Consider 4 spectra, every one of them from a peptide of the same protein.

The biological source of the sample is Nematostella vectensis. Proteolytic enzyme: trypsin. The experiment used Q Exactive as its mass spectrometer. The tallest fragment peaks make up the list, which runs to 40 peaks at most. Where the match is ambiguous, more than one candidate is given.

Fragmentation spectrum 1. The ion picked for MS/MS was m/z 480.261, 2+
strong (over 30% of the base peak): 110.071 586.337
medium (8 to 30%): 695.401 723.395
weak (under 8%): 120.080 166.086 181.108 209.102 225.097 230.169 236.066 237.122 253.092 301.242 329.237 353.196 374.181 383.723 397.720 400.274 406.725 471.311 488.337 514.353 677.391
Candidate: [+229.1629]-VAADHAF
Estimated probability: 0.99
Other contenders: none close
Peak assignments:
| m/z | ion |
|---|---|
| 110.071 | immonium H |
| 120.080 | immonium F |
| 166.086 | y1 |
| 181.108 | internal HA-CO |
| 209.102 | internal HA |
| 225.097 | internal DH-CO |
| 230.169 | tag ion |
| 237.122 | y2 |
| 253.092 | internal DH |
| 301.242 | a1 |
| 329.237 | b1 |
| 353.196 | b5-H2O²⁺ |
| 374.181 | y3 |
| 397.720 | b6²⁺ |
| 400.274 | b2 |
| 471.311 | b3 |
| 586.337 | b4 |
| 695.401 | a5 |
| 723.395 | b5 |

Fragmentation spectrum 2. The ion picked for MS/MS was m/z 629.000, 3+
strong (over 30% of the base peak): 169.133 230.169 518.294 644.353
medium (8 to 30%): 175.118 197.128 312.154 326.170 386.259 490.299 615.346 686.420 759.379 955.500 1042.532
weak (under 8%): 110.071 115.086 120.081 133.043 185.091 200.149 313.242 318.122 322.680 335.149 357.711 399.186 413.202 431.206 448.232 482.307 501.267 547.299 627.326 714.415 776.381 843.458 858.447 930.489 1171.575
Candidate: C[+57.0215]K[+229.1629]PVESPVDPVIC[+57.0215]R
Estimated probability: 0.99
Other contenders: none close
Peak assignments:
| m/z | ion |
|---|---|
| 133.043 | a1 |
| 169.133 | internal PV-CO |
| 175.118 | y1 |
| 185.091 | internal SP |
| 197.128 | internal PV |
| 230.169 | tag ion |
| 312.154 | internal PVD |
| 318.122 | y2-NH3 |
| 322.680 | y5²⁺ |
| 326.170 | internal PVE |
| 335.149 | y2 |
| 357.711 | b4²⁺ |
| 399.186 | internal SPVD |
| 413.202 | internal PVES |
| 431.206 | y3-NH3 |
| 448.232 | y3 |
| 490.299 | a2 |
| 501.267 | b2-NH3 |
| 518.294 | b2 |
| 547.299 | y4 |
| 615.346 | b3 |
| 627.326 | y5-NH3 |
| 644.353 | y5 |
| 686.420 | a4 |
| 714.415 | b4 |
| 759.379 | y6 |
| 843.458 | b5 |
| 858.447 | y7 |
| 930.489 | b6 |
| 955.500 | y8 |
| 1042.532 | y9 |
| 1171.575 | y10 |

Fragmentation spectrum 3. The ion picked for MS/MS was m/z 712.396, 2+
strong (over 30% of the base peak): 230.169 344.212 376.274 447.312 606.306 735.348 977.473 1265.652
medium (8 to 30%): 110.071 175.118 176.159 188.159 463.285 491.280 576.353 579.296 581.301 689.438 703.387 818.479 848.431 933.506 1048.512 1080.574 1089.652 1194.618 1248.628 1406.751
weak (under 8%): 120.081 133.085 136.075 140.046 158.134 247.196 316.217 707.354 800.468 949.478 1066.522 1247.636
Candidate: [+229.1629]-NFDELQ[+0.9840]AK[+229.1629]
Estimated probability: 0.99
Other contenders: none close
Peak assignments:
| m/z | ion |
|---|---|
| 120.081 | immonium F |
| 230.169 | tag ion |
| 316.217 | a1 |
| 344.212 | b1 |
| 376.274 | y1 |
| 447.312 | y2 |
| 463.285 | a2 |
| 491.280 | b2 |
| 576.353 | y3 |
| 606.306 | b3 |
| 689.438 | y4 |
| 703.387 | prec-H2O²⁺ |
| 707.354 | a4 |
| 735.348 | b4 |
| 800.468 | y5-H2O |
| 818.479 | y5 |
| 848.431 | b5 |
| 933.506 | y6 |
| 949.478 | a6 |
| 977.473 | b6 |
| 1048.512 | b7 |
| 1080.574 | y7 |

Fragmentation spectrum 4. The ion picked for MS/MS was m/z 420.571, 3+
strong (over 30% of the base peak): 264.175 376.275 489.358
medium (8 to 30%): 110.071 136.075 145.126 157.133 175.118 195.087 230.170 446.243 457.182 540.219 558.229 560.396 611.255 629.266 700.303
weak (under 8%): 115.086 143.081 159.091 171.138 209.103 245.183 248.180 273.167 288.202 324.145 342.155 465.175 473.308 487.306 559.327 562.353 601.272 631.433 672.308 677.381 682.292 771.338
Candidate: HGFDTAAAIK[+229.1629]
Estimated probability: 0.99
Other contenders: none close
Peak assignments:
| m/z | ion |
|---|---|
| 110.071 | immonium H |
| 115.086 | internal AA-CO |
| 143.081 | internal AA |
| 195.087 | b2 |
| 230.170 | tag ion |
| 245.183 | y2²⁺ |
| 324.145 | b3-H2O |
| 342.155 | b3 |
| 376.275 | y1 |
| 457.182 | b4 |
| 489.358 | y2 |
| 540.219 | b5-H2O |
| 558.229 | b5 |
| 560.396 | y3 |
| 601.272 | a6 |
| 611.255 | b6-H2O |
| 629.266 | b6 |
| 631.433 | y4 |
| 672.308 | a7 |
| 682.292 | b7-H2O |
| 700.303 | b7 |
| 771.338 | b8 |

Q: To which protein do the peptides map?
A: Uncharacterized protein (NEMVEDRAFT_v1g207295, A7S5X4).

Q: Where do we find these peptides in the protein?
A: NFDELQAK (253-260), HGFDTAAAIK (352-361), VAADHAF (362-368), CKPVESPVDPVICR (702-715).

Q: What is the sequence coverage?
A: They cover 4% of the protein, 39 of its 982 residues.